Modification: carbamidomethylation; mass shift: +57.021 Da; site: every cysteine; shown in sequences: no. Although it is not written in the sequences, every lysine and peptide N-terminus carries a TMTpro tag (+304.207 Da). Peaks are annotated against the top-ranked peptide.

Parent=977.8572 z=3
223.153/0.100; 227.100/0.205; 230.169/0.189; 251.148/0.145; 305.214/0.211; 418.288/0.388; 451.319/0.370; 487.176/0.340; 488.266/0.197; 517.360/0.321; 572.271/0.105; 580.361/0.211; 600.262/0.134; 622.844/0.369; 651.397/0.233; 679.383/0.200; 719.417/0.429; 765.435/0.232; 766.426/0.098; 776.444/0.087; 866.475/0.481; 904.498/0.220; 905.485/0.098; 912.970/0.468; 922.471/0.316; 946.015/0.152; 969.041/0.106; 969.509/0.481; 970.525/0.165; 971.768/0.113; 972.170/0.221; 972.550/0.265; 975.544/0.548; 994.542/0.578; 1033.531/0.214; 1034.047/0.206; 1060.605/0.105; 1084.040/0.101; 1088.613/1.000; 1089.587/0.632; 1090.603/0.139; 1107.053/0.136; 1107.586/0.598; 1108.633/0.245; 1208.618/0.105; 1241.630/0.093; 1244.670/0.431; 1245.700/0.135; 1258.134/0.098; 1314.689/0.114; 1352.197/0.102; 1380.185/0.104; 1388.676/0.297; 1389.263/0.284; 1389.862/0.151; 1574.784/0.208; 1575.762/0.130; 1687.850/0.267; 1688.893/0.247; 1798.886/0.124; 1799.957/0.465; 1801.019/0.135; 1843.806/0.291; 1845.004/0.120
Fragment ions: 223.153 -> internal IH-CO; 227.100 -> internal PE; 251.148 -> internal IH; 305.214 -> cleaved tag; 418.288 -> b(1); 451.319 -> y(1); 517.360 -> b(2); 580.361 -> y(2); 600.262 -> internal PEMEI; 622.844 -> y(8)^2+; 651.397 -> y(3); 679.383 -> y(9)^2+; 719.417 -> b(4); 765.435 -> y(4); 776.444 -> b(5); 866.475 -> y(5); 904.498 -> b(6); 912.970 -> b(14)^2+; 922.471 -> y(13)^2+; 969.509 -> b(15)^2+; 972.170 -> prec-NH3^3+; 975.544 -> b(7); 994.542 -> y(6); 1033.531 -> b(16)^2+; 1088.613 -> b(8); 1090.603 -> y(7)-NH3; 1107.053 -> y(17)^2+; 1244.670 -> y(8); 1314.689 -> b(10); 1574.784 -> b(12); 1687.850 -> b(13)
Peptide: LVSDGQALPEMEIHLQTNAEK [99%]
Modifications: only the fixed ones | Error: -5.8 ppm | Intensity explained: 59% | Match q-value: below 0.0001 | Protein: Heat shock protein 75 kDa, mitochondrial (TRAP1, Q12931) | Protein positions: 131-151 | Species: Homo sapiens | Order not shown by the fragments: S3-D4, P9-E10, M11-E12

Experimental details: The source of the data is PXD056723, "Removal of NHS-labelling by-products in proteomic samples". The study covers Homo sapiens and Bos taurus. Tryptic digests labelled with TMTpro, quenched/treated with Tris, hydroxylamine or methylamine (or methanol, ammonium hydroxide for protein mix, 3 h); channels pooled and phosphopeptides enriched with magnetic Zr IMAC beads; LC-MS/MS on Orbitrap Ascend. Experimental condition: strain: Expi293; material: cell line tryptic peptides; treatment: Tris quench. Enzyme: trypsin. Mass spectrometer: Orbitrap Ascend. Fragmentation method: HCD.